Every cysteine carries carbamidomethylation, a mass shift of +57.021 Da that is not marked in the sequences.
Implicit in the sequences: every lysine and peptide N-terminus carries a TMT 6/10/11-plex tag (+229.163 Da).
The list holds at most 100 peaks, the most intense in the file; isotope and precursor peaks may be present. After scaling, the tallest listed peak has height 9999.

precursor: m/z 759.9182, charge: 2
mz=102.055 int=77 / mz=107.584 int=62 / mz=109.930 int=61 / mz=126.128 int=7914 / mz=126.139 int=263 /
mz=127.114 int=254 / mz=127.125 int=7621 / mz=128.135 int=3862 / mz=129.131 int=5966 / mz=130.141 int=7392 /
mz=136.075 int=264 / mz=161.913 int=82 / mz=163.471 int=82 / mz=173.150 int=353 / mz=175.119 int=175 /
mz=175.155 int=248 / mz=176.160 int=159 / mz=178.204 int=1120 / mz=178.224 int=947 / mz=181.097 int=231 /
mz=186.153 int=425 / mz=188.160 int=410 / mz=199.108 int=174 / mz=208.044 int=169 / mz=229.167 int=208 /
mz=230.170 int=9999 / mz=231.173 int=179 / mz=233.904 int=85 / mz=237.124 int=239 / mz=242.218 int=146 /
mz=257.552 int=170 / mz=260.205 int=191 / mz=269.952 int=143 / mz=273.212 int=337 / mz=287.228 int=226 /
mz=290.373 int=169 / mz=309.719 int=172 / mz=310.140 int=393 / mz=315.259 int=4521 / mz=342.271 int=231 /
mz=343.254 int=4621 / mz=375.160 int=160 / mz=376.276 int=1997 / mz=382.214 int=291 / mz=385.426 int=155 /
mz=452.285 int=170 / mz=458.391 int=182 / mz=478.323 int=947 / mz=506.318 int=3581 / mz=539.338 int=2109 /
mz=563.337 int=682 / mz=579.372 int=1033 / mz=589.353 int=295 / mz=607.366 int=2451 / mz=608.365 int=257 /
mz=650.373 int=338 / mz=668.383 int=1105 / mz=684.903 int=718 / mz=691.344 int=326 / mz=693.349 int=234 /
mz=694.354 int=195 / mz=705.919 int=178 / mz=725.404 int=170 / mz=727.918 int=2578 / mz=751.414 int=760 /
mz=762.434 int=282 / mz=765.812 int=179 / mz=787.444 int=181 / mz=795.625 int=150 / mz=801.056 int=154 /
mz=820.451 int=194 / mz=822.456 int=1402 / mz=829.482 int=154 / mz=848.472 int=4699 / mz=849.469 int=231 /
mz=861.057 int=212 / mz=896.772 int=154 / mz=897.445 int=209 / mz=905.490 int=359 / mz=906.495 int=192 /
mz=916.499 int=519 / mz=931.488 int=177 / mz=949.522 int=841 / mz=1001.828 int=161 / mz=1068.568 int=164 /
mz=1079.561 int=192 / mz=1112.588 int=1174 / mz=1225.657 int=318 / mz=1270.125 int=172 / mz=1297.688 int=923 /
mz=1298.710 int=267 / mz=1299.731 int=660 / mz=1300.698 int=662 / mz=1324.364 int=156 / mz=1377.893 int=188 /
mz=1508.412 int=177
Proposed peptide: IYTPM[Oxidation]EYK - very strong, 99%
Calculated monoisotopic mass: 1517.8205 Da; Precursor error: +0.9 ppm; Intensity explained: 80%; Backbone bonds with an ion: 6 of 7; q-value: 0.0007; Protein match: Isocitrate dehydrogenase [NAD] subunit, mitochondrial (Idh3b, Q91VA7); Position in protein: 114-121; Organism: Mus musculus; Measured neutral mass: 1517.822 Da
Fragment assignments: 376.276 is y1, 539.338 is y2, 668.383 is y3, 343.254 is b1, 506.318 is b2, 607.366 is b3, 650.373 is y3-H2O, 751.414 is y4-CH4SO, 848.472 is y5-CH4SO, 949.522 is y6-CH4SO, 1112.588 is y7-CH4SO, 589.353 is b3-H2O, 916.499 is b6-CH4SO, 1079.561 is b7-CH4SO, 315.259 is a1, 478.323 is a2, 579.372 is a3, 727.918 is prec-CH4SO 2+, 102.055 is E immonium, 136.075 is Y immonium, 230.170 is intact tag, 126.128 is tag reporter, 127.125 is tag reporter, 128.135 is tag reporter, 129.131 is tag reporter, 130.141 is tag reporter, 231.173 is intact tag iso1, 608.365 is b3 iso1, 849.469 is y5-CH4SO iso1

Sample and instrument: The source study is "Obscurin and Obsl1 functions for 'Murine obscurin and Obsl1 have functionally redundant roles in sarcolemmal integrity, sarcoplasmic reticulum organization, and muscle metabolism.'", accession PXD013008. The sample analysed here came from Mus musculus. Recorded for this sample: run type: fraction series; material: tibialis anterior muscle. Proteins were cut into peptides with trypsin. The measurements used LTQ Orbitrap Elite as the mass spectrometer and HCD for fragmentation.